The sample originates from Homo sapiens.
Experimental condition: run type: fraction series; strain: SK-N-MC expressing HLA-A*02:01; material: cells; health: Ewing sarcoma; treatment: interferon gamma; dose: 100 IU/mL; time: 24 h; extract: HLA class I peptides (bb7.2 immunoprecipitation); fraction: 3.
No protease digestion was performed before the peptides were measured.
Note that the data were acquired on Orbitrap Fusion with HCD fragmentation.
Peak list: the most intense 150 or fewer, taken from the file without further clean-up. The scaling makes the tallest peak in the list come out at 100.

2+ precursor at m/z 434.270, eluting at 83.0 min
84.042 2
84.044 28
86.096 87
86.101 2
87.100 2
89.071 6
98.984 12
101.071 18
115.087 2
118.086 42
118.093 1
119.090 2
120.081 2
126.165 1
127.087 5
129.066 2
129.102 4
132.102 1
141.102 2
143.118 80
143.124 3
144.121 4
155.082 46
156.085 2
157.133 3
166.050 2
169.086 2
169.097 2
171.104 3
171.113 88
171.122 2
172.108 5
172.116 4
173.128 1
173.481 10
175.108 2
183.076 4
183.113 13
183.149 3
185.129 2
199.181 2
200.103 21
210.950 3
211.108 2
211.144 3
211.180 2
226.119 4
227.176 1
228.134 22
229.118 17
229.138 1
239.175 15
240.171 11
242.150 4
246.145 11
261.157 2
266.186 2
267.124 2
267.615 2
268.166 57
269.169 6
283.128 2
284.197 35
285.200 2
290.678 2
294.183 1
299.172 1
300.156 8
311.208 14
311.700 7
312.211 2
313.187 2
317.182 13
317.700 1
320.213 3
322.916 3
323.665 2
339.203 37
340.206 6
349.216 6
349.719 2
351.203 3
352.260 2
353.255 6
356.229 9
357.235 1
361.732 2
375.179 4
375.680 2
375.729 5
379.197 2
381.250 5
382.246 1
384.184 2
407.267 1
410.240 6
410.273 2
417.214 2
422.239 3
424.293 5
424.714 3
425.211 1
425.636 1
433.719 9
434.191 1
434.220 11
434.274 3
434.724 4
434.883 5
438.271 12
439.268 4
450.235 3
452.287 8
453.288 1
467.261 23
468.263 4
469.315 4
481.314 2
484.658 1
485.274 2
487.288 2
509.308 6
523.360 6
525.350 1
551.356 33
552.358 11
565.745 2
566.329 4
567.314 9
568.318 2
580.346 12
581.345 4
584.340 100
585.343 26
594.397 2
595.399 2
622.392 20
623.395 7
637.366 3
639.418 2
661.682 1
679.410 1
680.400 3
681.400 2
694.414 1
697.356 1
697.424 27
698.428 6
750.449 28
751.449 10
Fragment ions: [(118.086, "y1 +V"), (246.145, "y2 +Q"), (317.182, "y3 +A"), (487.288, "y5 +GL"), (584.340, "y6 +P"), (697.424, "y7 +L"), (171.113, "b2 +AV"), (284.197, "b3 +L"), (381.250, "b4 +P"), (438.271, "b5 +G"), (551.356, "b6 +L"), (622.392, "b7 +A"), (750.449, "b8 +Q"), (228.134, "y2-H2O"), (229.118, "y2-NH3"), (299.172, "y3-H2O"), (300.156, "y3-NH3"), (567.314, "y6-NH3"), (680.400, "y7-NH3"), (266.186, "b3-H2O"), (143.118, "a2"), (353.255, "a4"), (410.273, "a5"), (523.360, "a6"), (594.397, "a7"), (127.087, "PG-CO internal"), (155.082, "PG internal"), (157.133, "LA-CO internal"), (172.108, "AQ-CO internal"), (183.149, "LP-CO internal"), (185.129, "LA internal"), (200.103, "AQ internal"), (211.144, "LP internal"), (242.150, "GLA internal"), (268.166, "LPG internal"), (313.187, "LAQ internal"), (339.203, "PGLA internal"), (467.261, "PGLAQ internal"), (84.044, "immonium Q-NH3"), (86.096, "immonium L/I"), (101.071, "immonium Q"), (87.100, "immonium L/I isotope"), (119.090, "y1 isotope"), (144.121, "a2 isotope"), (156.085, "PG internal isotope"), (172.116, "b2 isotope"), (229.138, "y2-H2O isotope"), (269.169, "LPG internal isotope"), (285.200, "b3 isotope"), (340.206, "PGLA internal isotope"), (468.263, "PGLAQ internal isotope"), (552.358, "b6 isotope"), (568.318, "y6-NH3 isotope"), (585.343, "y6 isotope"), (595.399, "a7 isotope"), (623.395, "b7 isotope"), (681.400, "y7-NH3 isotope"), (698.428, "y7 isotope"), (751.449, "b8 isotope")]
Proposed peptide: AVLPGLAQV, very high, 99%
Modified residues: none; Explained intensity: 76%; Backbone bonds with an ion: 7 of 8; Protein: Zinc fingers and homeoboxes protein 1 (ZHX1, Q9UKY1); Residues: 255-263; Species: Homo sapiens; Neutral mass: 866.525 Da; Order not shown by the fragments: A1-V2